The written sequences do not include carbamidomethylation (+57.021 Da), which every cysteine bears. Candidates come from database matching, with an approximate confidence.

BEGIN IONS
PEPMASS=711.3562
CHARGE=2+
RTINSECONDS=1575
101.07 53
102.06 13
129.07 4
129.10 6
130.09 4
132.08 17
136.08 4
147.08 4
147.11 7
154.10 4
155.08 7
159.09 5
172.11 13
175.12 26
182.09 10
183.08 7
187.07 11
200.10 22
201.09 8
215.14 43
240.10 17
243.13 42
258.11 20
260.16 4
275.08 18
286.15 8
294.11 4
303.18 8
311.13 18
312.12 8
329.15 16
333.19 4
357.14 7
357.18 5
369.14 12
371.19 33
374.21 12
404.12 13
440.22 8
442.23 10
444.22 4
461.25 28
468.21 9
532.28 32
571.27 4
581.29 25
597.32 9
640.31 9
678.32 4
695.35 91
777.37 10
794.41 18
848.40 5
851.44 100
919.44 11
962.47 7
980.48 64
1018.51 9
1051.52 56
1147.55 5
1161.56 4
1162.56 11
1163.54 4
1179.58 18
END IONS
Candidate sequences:
1) LEQAEGVYASAQR	99%
PTMs: none
Precursor mass error: +2.2 ppm
Share of listed intensity explained: 79%
Cleavages seen: 11 of 12
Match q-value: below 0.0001
From protein: EFHB C-terminal EF-hand domain-containing protein (CHLRE_18g749947v5, A0A2K3CNK8)
Taxon: Chlamydomonas reinhardtii
Observed mass: 1420.698 Da
Order not shown by the fragments: L1-E2
Fragment assignments:
ion	m/z
y1	175.12
y2	303.18
y3	374.21
y4	461.25
y5	532.28
y6	695.35
y7	794.41
y8	851.44
y9	980.48
y10	1051.52
y11	1179.58
b2	243.13
b3	371.19
b4	442.23
b5	571.27
y2-NH3	286.15
y4-NH3	444.22
y6-NH3	678.32
y9-H2O	962.47
y11-H2O	1161.56
y11-NH3	1162.56
y11-H2O++	581.29
a2	215.14
internal QA-CO	172.11
internal AE-H2O	183.08
internal EG	187.07
internal QA	200.10
internal AE	201.09
internal EQ-H2O	240.10
internal EQ	258.11
internal EQA-H2O	311.13
internal EQA	329.15
Imm-Q	101.07
Imm-E	102.06
Imm-Y	136.08

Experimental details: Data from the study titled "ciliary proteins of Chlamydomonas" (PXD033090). This one is from Chlamydomonas reinhardtii. Experimental condition: strain: 21gr (CC-1690, mt+); genotype: wild type; material: cilia. Digestion: trypsin. Note that the data were acquired on Q Exactive HF with HCD fragmentation.